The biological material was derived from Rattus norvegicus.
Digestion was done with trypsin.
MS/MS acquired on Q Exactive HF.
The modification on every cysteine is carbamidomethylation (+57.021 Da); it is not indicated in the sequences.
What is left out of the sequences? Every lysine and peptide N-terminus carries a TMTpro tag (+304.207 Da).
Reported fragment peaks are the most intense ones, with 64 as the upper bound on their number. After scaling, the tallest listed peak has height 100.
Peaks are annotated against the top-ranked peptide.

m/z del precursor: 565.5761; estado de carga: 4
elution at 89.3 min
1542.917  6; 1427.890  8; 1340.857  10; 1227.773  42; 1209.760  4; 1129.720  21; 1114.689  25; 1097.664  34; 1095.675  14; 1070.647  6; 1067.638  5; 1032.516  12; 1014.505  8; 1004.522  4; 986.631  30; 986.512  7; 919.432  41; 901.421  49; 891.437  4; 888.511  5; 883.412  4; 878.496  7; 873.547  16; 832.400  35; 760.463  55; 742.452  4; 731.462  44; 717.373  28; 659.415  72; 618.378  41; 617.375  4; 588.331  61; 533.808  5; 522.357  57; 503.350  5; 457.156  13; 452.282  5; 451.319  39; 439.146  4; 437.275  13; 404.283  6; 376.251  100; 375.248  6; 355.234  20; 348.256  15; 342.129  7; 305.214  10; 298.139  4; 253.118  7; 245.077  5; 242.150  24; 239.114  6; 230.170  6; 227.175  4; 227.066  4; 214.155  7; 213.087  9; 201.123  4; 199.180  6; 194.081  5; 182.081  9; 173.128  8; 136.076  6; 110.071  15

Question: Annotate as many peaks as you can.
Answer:
110.071  Imm-H
173.128  int. SL-CO
199.180  int. LI-CO
201.123  int. SL
213.087  int. PD
214.155  int. IQ-CO
227.066  int. DE-H2O
227.175  int. LI
239.114  int. TH
242.150  int. IQ
245.077  int. DE
305.214  tag ion
342.129  int. PDE
348.256  a1
355.234  int. LIQ
376.251  b1
437.275  y5^2
451.319  y1
457.156  int. PDED
522.357  y2
588.331  b3
659.415  y3
717.373  b4
742.452  y4-H2O
760.463  y4
832.400  b5
873.547  y5
891.437  a6
901.421  b6-H2O
919.432  b6
986.631  y6
1004.522  a7
1014.505  b7-H2O
1032.516  b7
1097.664  y7-NH3
1114.689  y7
1209.760  y8-H2O
1227.773  y8
1340.857  y9
1427.890  y10
1542.917  y11

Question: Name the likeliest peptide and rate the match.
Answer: APDEDSLIQLLTHAK
Estimated confidence: confident, 99%